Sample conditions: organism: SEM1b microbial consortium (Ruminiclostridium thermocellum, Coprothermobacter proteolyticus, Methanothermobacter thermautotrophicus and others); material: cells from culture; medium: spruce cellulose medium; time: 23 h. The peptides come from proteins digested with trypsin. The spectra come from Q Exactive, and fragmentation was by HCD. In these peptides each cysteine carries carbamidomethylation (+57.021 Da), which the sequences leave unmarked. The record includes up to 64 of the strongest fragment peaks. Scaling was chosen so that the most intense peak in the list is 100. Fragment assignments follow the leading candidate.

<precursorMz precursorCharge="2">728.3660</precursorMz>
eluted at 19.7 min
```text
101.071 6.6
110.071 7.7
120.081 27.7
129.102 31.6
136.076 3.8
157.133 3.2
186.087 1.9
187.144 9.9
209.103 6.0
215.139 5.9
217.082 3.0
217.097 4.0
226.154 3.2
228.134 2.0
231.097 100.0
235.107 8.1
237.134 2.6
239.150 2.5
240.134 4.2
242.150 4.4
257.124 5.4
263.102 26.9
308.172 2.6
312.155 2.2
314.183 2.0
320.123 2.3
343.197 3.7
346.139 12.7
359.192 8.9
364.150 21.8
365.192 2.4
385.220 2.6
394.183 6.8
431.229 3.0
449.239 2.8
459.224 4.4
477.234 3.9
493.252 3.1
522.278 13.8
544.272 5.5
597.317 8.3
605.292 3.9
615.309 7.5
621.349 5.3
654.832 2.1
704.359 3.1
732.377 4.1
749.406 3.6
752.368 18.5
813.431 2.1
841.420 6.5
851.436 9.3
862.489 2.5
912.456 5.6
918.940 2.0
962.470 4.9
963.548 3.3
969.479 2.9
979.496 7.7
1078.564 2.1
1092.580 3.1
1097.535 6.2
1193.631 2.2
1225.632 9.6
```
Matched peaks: 231.10 [y_2] | 359.19 [y_3] | 544.27 [y_5] | 615.31 [y_6] | 752.37 [y_7] | 851.44 [y_8] | 979.50 [y_9] | 1092.58 [y_10] | 1193.63 [y_11] | 597.32 [y_11²⁺] | 654.83 [y_12²⁺] | 263.10 [b_2] | 364.15 [b_3] | 477.23 [b_4] | 605.29 [b_5] | 704.36 [b_6] | 841.42 [b_7] | 912.46 [b_8] | 969.48 [b_9] | 1097.54 [b_10] | 1225.63 [b_11] | 962.47 [y_9-NH3] | 346.14 [b_3-H2O] | 459.22 [b_4-H2O] | 235.11 [a_2] | 449.24 [a_4] | 186.09 [int. GQ] | 187.14 [int. TL-CO] | 209.10 [int. HA] | 215.14 [int. TL] | 217.08 [int. DT] | 226.15 [int. KP] | 228.13 [int. QV] | 237.13 [int. VH] | 242.15 [int. LQ] | 257.12 [int. AGQ] | 308.17 [int. VHA] | 314.18 [int. GQK] | 343.20 [int. TLQ] | 365.19 [int. QVH] | 385.22 [int. AGQK] | 394.18 [int. HAGQ] | 101.07 [Q immonium] | 110.07 [H immonium] | 120.08 [F immonium]
Putative peptide: FDTLQVHAGQKPD [secure]
Calculated monoisotopic mass: 1454.7154 Da
Error: +1.4 ppm
Matched intensity: 80%
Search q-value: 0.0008
Organism: Acetivibrio thermocellus
Neutral mass: 1454.717 Da